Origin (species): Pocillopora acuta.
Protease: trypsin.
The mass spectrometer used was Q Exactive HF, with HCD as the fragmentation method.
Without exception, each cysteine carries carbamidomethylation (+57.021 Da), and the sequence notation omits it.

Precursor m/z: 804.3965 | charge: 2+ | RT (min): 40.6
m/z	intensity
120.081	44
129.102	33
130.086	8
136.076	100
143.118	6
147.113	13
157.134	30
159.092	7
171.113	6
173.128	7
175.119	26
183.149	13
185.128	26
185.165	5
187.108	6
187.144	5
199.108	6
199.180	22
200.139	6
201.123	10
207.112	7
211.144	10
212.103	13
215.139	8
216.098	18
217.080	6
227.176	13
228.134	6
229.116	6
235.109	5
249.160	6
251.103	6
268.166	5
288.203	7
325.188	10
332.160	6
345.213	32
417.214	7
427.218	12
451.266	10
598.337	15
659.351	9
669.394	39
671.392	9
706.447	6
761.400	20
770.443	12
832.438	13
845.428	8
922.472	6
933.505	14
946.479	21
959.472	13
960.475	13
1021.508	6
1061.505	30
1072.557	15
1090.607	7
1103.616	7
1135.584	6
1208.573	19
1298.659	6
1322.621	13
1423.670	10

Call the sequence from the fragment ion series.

Precursor m/z = 804.3965, charge = 2+, neutral mass = 1606.778 Da.

The y series goes from the C-terminus, and its starting value is water plus a proton (19.018):
y1 175.119: +156.101 = R
y2 288.203: +113.084 = L/I
y3 451.266: +163.063 = Y
y4 598.337: +147.071 = F
y5 761.400: +163.063 = Y
y6 832.438: +71.038 = A
y7 946.479: +114.041 = N
y8 1061.505: +115.026 = D
y9 1208.573: +147.068 = F
y10 1322.621: +114.048 = N
y11 1423.670: +101.049 = T
The gap from the last y ion to the whole peptide (MH+) is 184.12, which corresponds to perhaps A + L/I (order unknown)

That gives <184.12>TNFDNAYFYLR; these steps do not settle the rest. Read L as L or I.

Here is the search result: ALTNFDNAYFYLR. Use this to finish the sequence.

Gap 184.12 -> AL (184.121)
Peptide mass: 1606.778 Da (calculated).

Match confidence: very high
Identified fragments:
  175.119 y1
  288.203 y2
  451.266 y3
  598.337 y4
  761.400 y5
  832.438 y6
  946.479 y7
  1061.505 y8
  1208.573 y9
  1322.621 y10
  1423.670 y11
  185.128 b2
  268.166 b3-H2O
  157.134 a2
  187.144 internal LT-CO
  207.112 internal AY-CO
  215.139 internal LT
  216.098 internal TN
  235.109 internal AY
  120.081 immonium F
  136.076 immonium Y